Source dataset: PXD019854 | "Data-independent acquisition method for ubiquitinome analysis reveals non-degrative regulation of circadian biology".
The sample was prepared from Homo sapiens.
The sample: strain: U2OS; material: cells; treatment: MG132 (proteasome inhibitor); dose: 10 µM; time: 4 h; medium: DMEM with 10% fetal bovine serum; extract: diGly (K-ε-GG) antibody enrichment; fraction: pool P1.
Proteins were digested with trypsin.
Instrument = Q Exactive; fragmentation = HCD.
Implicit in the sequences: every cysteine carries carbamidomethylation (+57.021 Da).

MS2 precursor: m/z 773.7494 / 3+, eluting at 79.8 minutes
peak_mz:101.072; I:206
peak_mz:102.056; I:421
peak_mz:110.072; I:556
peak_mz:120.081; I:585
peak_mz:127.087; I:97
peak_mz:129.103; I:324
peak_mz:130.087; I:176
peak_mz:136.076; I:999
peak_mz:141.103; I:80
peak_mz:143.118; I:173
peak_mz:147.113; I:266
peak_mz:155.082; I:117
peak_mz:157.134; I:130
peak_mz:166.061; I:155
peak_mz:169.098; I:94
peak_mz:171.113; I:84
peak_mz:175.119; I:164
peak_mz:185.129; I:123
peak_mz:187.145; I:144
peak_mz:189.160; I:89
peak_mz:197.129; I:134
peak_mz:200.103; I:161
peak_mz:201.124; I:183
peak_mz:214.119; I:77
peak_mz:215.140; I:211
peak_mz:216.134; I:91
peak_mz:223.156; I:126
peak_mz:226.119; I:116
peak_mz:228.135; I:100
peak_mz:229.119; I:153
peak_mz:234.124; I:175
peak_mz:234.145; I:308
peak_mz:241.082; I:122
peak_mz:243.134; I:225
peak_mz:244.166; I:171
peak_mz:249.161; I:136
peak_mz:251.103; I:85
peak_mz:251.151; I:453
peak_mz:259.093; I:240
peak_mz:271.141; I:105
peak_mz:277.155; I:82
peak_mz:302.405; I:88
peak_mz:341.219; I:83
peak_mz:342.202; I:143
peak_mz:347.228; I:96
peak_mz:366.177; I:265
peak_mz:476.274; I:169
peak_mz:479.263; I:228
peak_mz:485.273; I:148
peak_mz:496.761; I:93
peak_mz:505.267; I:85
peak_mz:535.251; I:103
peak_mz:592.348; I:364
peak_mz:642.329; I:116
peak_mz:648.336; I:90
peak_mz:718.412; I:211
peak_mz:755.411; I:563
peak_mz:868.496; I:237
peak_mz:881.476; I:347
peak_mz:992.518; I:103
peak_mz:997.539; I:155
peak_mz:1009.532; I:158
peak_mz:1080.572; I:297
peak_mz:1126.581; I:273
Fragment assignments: 136.076 (Y immonium); 755.411 (b6); 110.072 (H immonium); 251.151 (b2); 102.056 (E immonium); 592.348 (b5); 881.476 (y6); 129.103 (y1-H2O); 234.145 (y2); 1080.572 (y8); 1126.581 (b9); 147.113 (y1); 366.177 (b3); 259.093 (int(EE)); 868.496 (b7); 479.263 (b4); 243.134 (int(IE)); 718.412 (y5); 215.140 (int(IE-CO)); 101.072 (Q immonium); 201.124 (int(IS)); 130.087 (y1-NH3); 476.274 (y4); 200.103 (int(AQ)); 1009.532 (y7); 997.539 (b8); 229.119 (int(DL)); 485.273 (int(K[GG]EI)); 342.202 (int(DLL)); 249.161 (int(LY-CO)); 157.134 (int(IA-CO)); 223.156 (a2); 185.129 (int(IA)); 241.082 (int(EE-H2O)); 535.251 (int(YK[GG]E)); 347.228 (y3); 496.761 (y7-NH3^2); 216.134 (y2-H2O); 648.336 (int(YK[GG]EI)); 505.267 (y7^2); 277.155 (int(LY))
Hits:
1) LHDLLYIEEIAQYK[GG]EISK: confident, 99%
Cleavages seen: 16 of 17; Order not shown by the fragments: L1-H2